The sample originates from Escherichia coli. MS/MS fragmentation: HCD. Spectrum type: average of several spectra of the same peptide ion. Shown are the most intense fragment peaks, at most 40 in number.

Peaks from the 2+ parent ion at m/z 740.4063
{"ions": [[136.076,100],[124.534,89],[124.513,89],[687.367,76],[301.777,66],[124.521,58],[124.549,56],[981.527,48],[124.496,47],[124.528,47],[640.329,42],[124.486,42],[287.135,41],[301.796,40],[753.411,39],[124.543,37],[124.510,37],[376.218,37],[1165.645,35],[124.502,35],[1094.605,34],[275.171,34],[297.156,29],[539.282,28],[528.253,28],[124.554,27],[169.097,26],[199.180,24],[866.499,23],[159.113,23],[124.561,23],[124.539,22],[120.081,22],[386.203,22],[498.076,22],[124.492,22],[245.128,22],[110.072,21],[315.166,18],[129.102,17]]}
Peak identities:
275.171: y(2)
376.218: y(3)
539.282: y(4)
640.329: y(5)
753.411: y(6)
866.499: y(7)
981.527: y(8)
1094.605: y(9)
1165.645: y(10)
315.166: b(3)
386.203: b(4)
169.097: b(2)-H2O
297.156: b(3)-H2O
159.113: a(2)
287.135: int. SQA
136.076: immonium Y
Top hit: VSQALDILTYTNK(+14.02)
Match probability: 99%
Alternative assignments: none
Formula: C66H110N16O22 | Calculated monoisotopic mass: 1478.7981 Da | Bonds covered: 9 of 12 | Source protein: Large ribosomal subunit protein uL22 (rplV, P61175) | Position in protein: 29-41 | Order not shown by the fragments: V1-Q3, N12-K13